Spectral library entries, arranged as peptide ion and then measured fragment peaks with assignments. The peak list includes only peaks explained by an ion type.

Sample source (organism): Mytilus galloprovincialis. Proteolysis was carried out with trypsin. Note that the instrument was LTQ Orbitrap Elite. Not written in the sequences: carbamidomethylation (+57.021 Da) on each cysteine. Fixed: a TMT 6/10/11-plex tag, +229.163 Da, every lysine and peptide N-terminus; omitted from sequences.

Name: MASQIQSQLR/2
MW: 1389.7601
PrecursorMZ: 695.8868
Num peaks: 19
101.07 11 Imm-Q
158.09 11 y1-17
175.12 34 y1
230.17 100 intact tag
333.22 17 a1
361.21 20 b1
404.25 7 a2
432.25 8 b2
486.27 6 y4-17
519.28 11 b3
614.32 6 y5-17
619.34 10 a4
647.34 51 b4
732.43 8 a5
760.42 41 b5
872.50 23 y7
888.48 21 b6
959.53 20 y8
1030.57 49 y9
Chance of being right: 99%

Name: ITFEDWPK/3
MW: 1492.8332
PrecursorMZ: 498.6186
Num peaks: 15
102.05 5 Imm-E
120.08 12 Imm-F
159.09 100 Imm-W
230.17 21 intact tag
315.26 6 a1
343.25 11 b1
376.28 26 y1
444.30 21 b2
473.33 81 y2
563.38 9 a3
591.37 14 b3
692.42 6 a4
720.41 10 b4
835.44 77 b5
1021.52 10 b6
Chance of being right: 99%

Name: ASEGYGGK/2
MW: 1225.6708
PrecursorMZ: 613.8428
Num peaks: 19
230.17 100 intact tag
273.21 18 a1
301.21 25 b1
360.24 5 a2
376.27 8 y1
388.24 11 b2
433.30 8 y2
489.29 9 a3
490.32 24 y3
517.28 14 b3
574.30 19 b4
653.38 9 y4
709.37 15 a5
710.41 33 y5
737.36 22 b5
794.38 8 b6
839.45 17 y6
851.41 5 b7
926.48 35 y7
Chance of being right: 99%

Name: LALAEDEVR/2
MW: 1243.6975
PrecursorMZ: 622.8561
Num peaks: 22
102.05 15 Imm-E
158.09 19 y1-17
175.12 62 y1
230.17 98 intact tag
256.16 8 internal ALA
274.19 53 y2
315.26 30 a1
343.25 48 b1
374.12 7 internal EDE
386.30 11 a2
403.23 56 y3
414.29 33 b2
429.20 6 internal LAED
518.25 16 y4
527.38 41 b3
598.41 27 b4
718.34 11 y6
727.45 16 b5
831.42 13 y7
842.48 100 b6
902.45 52 y8
971.53 64 b7
Chance of being right: 99%

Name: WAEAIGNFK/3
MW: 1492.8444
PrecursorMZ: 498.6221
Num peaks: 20
120.08 19 Imm-F
172.07 2 internal GN
230.17 27 intact tag
376.28 41 y1
388.25 4 a1
416.25 13 b1
459.29 4 a2
487.29 27 b2
523.34 22 y2
588.33 18 a3
616.33 100 b3
620.36 4 y3-17
637.39 7 y3
659.37 21 a4
677.38 22 y4-17
687.37 72 b4
694.41 26 y4
790.46 3 y5-17
800.45 4 b5
857.47 6 b6
Chance of being right: 99%